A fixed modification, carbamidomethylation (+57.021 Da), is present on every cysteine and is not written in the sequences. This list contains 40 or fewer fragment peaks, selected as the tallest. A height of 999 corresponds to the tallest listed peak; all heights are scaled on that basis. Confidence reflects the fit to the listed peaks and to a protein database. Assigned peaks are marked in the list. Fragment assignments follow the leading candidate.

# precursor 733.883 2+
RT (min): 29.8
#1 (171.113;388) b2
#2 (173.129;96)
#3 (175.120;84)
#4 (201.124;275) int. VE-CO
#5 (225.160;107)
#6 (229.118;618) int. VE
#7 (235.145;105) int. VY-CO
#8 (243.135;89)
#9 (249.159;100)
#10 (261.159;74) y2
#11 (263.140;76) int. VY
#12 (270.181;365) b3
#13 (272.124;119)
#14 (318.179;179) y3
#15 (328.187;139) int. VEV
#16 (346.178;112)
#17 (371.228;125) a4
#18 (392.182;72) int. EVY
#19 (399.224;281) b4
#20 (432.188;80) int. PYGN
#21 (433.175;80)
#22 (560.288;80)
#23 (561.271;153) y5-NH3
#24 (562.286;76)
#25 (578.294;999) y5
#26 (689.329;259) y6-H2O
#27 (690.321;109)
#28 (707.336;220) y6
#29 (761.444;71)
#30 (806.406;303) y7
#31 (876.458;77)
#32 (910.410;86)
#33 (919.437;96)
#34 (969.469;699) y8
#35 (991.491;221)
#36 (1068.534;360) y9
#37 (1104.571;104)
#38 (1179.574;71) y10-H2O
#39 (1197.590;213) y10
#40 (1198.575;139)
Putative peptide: GIVEVYVEPYGNK
Confidence in the match: 0.99
Alternative assignments: none close
Modified residues: none
Elemental formula: C68H103N15O21
Bonds covered: 9 of 12
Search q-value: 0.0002
Precursor neutral mass: 1465.751 Da
Order taken from the database: G1-I2, P9-Y10, N12-K13

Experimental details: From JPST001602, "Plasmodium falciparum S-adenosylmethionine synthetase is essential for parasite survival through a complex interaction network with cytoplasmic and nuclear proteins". Recorded for this sample: organism: Plasmodium falciparum; strain: NF54; extract: streptavidin pull-down of biotinylated proteins; method: nanoLC-MS/MS Orbitrap Exploris 480 DDA positive mode. The protease used was trypsin. The data were collected using HCD fragmentation.